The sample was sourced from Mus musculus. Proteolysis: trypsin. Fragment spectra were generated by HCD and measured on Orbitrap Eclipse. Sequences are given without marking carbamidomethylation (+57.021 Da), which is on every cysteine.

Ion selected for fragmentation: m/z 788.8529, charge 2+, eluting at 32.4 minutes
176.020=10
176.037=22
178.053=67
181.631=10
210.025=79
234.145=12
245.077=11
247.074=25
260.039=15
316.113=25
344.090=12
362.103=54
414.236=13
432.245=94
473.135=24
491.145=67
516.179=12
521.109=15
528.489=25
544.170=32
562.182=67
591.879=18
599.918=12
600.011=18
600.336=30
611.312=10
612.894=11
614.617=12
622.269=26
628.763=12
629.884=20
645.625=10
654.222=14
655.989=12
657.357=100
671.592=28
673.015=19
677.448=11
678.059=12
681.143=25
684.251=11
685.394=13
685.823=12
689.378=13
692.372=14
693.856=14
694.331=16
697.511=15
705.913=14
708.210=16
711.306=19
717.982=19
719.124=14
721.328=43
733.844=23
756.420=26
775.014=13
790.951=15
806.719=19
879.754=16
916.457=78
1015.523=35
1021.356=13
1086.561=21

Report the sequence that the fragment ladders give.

The precursor at m/z 788.8529 with charge 2+ has a neutral mass of 1575.691 Da.

y ions in order from the C-terminus, measured from water plus a proton (19.018):
y2 234.145: +215.127 = possibly K + S
y4 432.245: +198.100 = possibly P + T
y6 600.336: +168.091 = possibly A + P
y7 657.357: +57.021 = G
y8 756.420: +99.063 = V
y9 916.457: +160.037 = C(+57.02)
y10 1015.523: +99.066 = V
y11 1086.561: +71.038 = A
The gap from the last y ion to the whole peptide (MH+) is 490.14, which corresponds to unidentified residues

b ions, from the N-terminus, starting at a proton (1.007):
b1 176.037: +175.030 = M(+15.99) with the terminal +27.99
b2 247.074: +71.037 = A
b3 362.103: +115.029 = D
b4 491.145: +129.042 = E
b5 562.182: +71.037 = A

Partial sequence: (+27.99)-M(+15.99)ADEAVCVG[gap 168.091][gap 198.100][gap 215.127].

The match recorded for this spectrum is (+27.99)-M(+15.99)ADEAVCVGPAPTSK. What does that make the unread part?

Gap 168.091 -> PA (168.090)
Gap 198.100 -> PT (198.100)
Gap 215.127 -> SK (215.127)
Its calculated mass is 1575.691 Da, and the precursor gives 1575.691.

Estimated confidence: 90%
Marked peaks:
234.145	y2
432.245	y4
600.336	y6
657.357	y7
756.420	y8
916.457	y9
1015.523	y10
1086.561	y11
176.037	b1
247.074	b2
362.103	b3
491.145	b4
562.182	b5
414.236	y4-18
344.090	b3-18
473.135	b4-18
544.170	b5-18
245.077	int. DE
316.113	int. ADE